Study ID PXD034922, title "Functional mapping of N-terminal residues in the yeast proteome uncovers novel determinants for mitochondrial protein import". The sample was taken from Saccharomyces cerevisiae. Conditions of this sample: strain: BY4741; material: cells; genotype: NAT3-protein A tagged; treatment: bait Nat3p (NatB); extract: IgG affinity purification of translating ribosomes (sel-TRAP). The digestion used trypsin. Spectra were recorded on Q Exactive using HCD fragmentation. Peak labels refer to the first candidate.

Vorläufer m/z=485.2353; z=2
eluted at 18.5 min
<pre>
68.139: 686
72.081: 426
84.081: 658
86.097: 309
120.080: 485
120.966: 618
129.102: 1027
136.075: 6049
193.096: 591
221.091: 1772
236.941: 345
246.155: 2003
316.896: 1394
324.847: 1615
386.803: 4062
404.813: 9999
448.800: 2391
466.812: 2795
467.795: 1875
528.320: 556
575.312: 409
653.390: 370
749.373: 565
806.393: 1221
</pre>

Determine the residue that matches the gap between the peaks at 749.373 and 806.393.
The difference is 57.020, which corresponds to glycine (G), residue mass 57.021.

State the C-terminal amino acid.
Arginine (R).

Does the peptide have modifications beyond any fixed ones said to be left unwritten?
No, none to report.

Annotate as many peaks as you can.
imm. L/I = 86.097; imm. Y = 136.075; a2 = 193.096; b2 = 221.091; y2 = 246.155; y5 = 575.312; y7 = 749.373; y8 = 806.393

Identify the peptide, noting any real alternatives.
YGSSTLDAR
Match probability: 99%

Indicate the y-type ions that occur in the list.
y2, y5, y7 and y8.

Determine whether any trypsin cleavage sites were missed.
No.

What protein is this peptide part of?
U1 small nuclear ribonucleoprotein 70 kDa homolog (SNP1, Q00916), residues 251 to 259.